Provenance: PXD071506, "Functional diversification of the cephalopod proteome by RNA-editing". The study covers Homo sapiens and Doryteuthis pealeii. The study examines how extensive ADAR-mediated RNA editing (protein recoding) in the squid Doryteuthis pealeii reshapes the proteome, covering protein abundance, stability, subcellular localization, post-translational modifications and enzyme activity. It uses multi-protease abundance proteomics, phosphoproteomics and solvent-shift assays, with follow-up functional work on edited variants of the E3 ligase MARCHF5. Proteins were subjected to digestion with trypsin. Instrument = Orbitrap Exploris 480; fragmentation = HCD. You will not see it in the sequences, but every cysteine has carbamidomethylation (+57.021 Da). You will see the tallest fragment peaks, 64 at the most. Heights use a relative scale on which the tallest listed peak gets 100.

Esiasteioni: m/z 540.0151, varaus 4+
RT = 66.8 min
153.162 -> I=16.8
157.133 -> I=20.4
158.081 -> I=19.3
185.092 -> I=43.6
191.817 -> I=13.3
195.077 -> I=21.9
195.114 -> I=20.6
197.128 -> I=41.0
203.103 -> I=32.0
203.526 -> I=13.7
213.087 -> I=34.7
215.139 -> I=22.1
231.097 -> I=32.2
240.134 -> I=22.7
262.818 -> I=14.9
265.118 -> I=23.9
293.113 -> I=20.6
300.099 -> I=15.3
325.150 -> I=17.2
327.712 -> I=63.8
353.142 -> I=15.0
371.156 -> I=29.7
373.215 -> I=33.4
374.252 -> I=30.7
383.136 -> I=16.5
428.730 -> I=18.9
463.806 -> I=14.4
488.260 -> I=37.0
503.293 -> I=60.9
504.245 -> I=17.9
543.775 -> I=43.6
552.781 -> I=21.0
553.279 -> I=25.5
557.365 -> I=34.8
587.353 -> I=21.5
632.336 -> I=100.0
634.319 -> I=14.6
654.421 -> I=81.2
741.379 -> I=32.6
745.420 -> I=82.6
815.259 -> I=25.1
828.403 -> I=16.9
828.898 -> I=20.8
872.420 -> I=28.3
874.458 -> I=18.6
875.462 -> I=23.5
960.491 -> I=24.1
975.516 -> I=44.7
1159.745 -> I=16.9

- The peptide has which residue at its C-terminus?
  Residue: lysine (K).

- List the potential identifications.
  ETSAIKEMYETELEEARK
Conf.: 99%

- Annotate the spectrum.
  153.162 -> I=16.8 none
157.133 -> I=20.4 none
158.081 -> I=19.3 none
185.092 -> I=43.6 none
191.817 -> I=13.3 none
195.077 -> I=21.9 none
195.114 -> I=20.6 none
197.128 -> I=41.0 none
203.103 -> I=32.0 a(2)
203.526 -> I=13.7 none
213.087 -> I=34.7 b(2)-H2O
215.139 -> I=22.1 none
231.097 -> I=32.2 b(2)
240.134 -> I=22.7 none
262.818 -> I=14.9 none
265.118 -> I=23.9 int(YE-CO)
293.113 -> I=20.6 int(YE)
300.099 -> I=15.3 none
325.150 -> I=17.2 none
327.712 -> I=63.8 none
353.142 -> I=15.0 none
371.156 -> I=29.7 b(4)-H2O
373.215 -> I=33.4 y(6) 2+
374.252 -> I=30.7 y(3)
383.136 -> I=16.5 none
428.730 -> I=18.9 y(7)-H2O 2+
463.806 -> I=14.4 none
488.260 -> I=37.0 y(8) 2+
503.293 -> I=60.9 y(4)
504.245 -> I=17.9 none
543.775 -> I=43.6 y(9)-H2O 2+
552.781 -> I=21.0 y(9) 2+
553.279 -> I=25.5 y(9) 2+ isotope
557.365 -> I=34.8 none
587.353 -> I=21.5 none
632.336 -> I=100.0 y(5)
634.319 -> I=14.6 y(10) 2+
654.421 -> I=81.2 none
741.379 -> I=32.6 b(7)-H2O
745.420 -> I=82.6 y(6)
815.259 -> I=25.1 none
828.403 -> I=16.9 y(13) 2+
828.898 -> I=20.8 y(13) 2+ isotope
872.420 -> I=28.3 b(8)-H2O
874.458 -> I=18.6 y(7)
875.462 -> I=23.5 none
960.491 -> I=24.1 none
975.516 -> I=44.7 y(8)
1159.745 -> I=16.9 none

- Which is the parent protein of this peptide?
  60 kDa neurofilament protein (Q01240, Doryteuthis pealeii), residues 138 to 155 (not unique: other genes encoding it, 2).

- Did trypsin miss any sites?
  The chain stayed uncut after K6 and R17, which makes 2.

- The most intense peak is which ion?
  Identity of m/z 632.336: y(5) - the last 5 residues (EEARK), charge 1+.